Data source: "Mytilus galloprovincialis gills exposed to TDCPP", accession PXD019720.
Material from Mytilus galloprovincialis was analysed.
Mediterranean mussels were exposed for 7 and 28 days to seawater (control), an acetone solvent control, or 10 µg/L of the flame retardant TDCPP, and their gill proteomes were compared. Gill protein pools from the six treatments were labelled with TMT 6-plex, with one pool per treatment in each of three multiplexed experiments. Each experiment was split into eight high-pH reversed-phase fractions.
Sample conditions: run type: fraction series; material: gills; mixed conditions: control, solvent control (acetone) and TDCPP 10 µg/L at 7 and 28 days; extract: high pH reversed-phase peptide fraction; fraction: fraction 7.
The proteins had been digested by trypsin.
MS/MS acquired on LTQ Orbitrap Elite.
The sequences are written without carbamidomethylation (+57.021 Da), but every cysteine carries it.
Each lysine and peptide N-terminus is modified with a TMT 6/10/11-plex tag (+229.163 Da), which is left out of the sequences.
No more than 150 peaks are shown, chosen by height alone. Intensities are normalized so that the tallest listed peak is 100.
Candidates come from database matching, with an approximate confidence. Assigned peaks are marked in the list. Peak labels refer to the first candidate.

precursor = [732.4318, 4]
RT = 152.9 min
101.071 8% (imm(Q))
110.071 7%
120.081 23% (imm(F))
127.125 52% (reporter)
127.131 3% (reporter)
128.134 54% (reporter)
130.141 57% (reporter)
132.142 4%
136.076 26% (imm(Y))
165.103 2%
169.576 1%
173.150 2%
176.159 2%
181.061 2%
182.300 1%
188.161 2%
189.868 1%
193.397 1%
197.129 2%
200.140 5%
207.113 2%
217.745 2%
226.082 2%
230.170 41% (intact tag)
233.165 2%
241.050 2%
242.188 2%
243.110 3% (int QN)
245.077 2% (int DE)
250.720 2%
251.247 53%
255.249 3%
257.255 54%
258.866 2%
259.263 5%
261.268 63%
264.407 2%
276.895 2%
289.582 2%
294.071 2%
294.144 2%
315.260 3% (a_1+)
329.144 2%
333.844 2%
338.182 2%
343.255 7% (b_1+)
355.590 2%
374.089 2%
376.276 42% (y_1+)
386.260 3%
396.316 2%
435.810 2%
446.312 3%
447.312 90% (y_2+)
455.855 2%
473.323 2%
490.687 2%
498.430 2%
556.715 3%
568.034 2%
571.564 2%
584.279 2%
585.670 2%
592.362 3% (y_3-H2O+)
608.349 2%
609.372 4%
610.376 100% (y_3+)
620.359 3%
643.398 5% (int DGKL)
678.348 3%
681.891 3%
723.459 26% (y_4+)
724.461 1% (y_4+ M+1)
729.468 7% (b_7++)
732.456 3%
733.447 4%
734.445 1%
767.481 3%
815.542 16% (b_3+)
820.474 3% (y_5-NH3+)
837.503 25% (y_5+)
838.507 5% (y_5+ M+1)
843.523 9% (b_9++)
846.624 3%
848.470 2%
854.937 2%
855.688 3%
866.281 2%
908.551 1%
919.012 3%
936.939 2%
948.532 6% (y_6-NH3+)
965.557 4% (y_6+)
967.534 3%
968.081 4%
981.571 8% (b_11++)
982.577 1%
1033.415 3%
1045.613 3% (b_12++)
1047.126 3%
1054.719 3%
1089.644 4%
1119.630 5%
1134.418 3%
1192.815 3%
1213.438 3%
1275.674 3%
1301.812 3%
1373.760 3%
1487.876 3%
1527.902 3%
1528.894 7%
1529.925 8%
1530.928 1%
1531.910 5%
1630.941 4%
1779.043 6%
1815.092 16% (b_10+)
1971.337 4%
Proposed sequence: IKDGKLDIDEFQNLYAK [very strong, 99%]
Modified residues: only the fixed ones; Formula: C123[13C]16H224N26[15N]4O37; Error: -0.2 ppm; Explained intensity: 62%; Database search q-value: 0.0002; Taxon: Mytilus galloprovincialis; Neutral mass: 2925.698 Da; Stretches of unproven order: K2-D3, G4-D7, I8-D9